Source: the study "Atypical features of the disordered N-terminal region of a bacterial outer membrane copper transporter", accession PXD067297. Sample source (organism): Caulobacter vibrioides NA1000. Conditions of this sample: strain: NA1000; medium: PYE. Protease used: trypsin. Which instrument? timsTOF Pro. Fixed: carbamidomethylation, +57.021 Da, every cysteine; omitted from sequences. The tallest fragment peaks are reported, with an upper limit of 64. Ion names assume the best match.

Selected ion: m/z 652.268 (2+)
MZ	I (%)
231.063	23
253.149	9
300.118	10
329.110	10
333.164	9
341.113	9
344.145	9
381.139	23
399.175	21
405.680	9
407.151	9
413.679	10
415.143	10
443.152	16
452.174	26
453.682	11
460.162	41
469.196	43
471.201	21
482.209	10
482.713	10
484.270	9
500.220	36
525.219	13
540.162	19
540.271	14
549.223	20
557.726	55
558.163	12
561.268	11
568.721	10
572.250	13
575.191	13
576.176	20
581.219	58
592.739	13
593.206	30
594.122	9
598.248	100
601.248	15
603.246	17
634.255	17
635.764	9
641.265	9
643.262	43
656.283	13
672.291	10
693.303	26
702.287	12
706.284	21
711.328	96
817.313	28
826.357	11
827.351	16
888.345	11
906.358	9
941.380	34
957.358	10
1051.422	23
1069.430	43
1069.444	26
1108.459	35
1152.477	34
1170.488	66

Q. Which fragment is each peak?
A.
internal IDD 344.145
b4-NH3 381.139
b5-NH3 452.174
y4-H2O 460.162
b5 469.196
y5-H2O 575.191
y5-NH3 576.176
b6-NH3 581.219
y5 593.206
b6 598.248
precursor-H2O++ 643.262
y6 706.284
b7 711.328
y7-H2O 817.313
b8 826.357
y8-H2O 888.345
y8 906.358
b9 941.380
b10-H2O 1051.422
b10 1069.444
b11-H2O 1152.477
b11 1170.488

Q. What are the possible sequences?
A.
  NGPEAEIDDQTD [very strong, 99%]

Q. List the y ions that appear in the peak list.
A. y5, y6 and y8.